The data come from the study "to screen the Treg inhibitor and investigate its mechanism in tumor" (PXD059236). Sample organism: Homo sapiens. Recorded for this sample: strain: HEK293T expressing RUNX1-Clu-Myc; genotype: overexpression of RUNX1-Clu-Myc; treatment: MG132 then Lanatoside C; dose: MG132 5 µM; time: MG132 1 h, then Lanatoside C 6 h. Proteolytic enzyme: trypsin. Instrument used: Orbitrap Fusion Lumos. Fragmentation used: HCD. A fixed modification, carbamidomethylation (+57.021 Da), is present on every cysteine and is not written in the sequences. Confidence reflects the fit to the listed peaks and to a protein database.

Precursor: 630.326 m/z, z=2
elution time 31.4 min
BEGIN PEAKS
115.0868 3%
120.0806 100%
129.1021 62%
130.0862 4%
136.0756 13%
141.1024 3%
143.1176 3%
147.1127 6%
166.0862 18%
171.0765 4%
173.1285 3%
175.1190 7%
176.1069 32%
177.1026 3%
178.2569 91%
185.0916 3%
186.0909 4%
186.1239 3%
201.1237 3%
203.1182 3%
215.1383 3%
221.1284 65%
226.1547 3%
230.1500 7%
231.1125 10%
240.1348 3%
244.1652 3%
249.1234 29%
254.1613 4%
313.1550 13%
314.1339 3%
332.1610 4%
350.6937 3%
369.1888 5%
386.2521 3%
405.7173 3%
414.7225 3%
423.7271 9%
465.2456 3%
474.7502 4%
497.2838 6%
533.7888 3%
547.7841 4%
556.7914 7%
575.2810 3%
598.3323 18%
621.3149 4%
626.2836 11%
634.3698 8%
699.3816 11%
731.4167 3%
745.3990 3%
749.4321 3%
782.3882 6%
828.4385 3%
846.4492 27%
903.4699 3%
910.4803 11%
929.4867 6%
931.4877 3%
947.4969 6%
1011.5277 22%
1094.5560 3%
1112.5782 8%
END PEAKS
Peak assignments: 166.0862 y1 +F | 313.1550 y2 +F | 626.2836 y5 +PN(+0.98)T | 782.3882 y6 +R | 910.4803 y7 +K | 1011.5277 y8 +T | 1112.5782 y9 +T | 556.7914 y9^2 | 249.1234 b2 +FT | 634.3698 b5 +TKR | 731.4167 b6 +P | 846.4492 b7 +N(+0.98) | 423.7271 b7^2 | 947.4969 b8 +T | 1094.5560 b9 +F | 547.7841 b9^2 | 231.1125 b2-H2O | 332.1610 b3-H2O | 828.4385 b7-H2O | 414.7225 b7-H2O^2 | 929.4867 b8-H2O | 465.2456 b8-H2O^2 | 221.1284 a2 | 621.3149 precursor-H2O^2 | 230.1500 TK internal | 254.1613 RP internal | 314.1339 PN(+0.98)T internal | 369.1888 RPN(+0.98) internal | 386.2521 TKR internal | 497.2838 KRPN(+0.98) internal | 120.0806 F immonium
Leading candidate: FTTKRPN(+0.98)TFF - 99%
Chemical formula: C60H86N14O16
Monoisotopic mass: 1258.6346 Da
Protein match: Large ribosomal subunit protein eL20 (RPL18A, Q02543)
Location: 167-176
Observed mass: 1258.637 Da
Order not fixed by the main ion series: none